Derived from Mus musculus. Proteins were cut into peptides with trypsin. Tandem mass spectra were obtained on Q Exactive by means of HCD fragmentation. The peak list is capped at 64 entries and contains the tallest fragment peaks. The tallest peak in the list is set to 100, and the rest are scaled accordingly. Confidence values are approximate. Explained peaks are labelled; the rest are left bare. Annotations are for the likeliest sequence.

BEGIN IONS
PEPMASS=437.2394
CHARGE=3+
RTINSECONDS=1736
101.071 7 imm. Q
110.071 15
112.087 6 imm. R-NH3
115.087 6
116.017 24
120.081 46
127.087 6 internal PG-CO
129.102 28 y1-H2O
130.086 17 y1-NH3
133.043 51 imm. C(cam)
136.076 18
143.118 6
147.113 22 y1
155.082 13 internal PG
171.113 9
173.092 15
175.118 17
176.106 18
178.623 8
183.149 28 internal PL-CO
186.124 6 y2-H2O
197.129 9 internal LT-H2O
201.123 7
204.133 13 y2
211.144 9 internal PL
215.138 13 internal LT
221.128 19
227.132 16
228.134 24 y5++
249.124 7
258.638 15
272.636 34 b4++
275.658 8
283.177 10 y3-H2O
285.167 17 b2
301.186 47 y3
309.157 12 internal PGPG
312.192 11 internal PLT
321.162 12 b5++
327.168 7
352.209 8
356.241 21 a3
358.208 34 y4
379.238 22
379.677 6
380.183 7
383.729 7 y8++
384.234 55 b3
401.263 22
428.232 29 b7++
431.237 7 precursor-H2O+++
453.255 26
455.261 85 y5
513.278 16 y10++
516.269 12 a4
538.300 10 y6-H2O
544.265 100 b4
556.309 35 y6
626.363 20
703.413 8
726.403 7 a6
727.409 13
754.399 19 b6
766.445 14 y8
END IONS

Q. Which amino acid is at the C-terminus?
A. K, lysine.

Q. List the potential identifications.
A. RQVC(cam)PLTPGPGK [0.99]

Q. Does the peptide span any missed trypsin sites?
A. Cleavage was missed after R1, for a total of 1.

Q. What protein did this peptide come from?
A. Phospholipid transfer protein C2CD2L (C2cd2l, Q80X80), residues 382 to 393.

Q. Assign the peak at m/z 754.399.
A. You are looking at b6 at m/z 754.399, which corresponds to the first 6 residues (RQVCPL), charge 1+.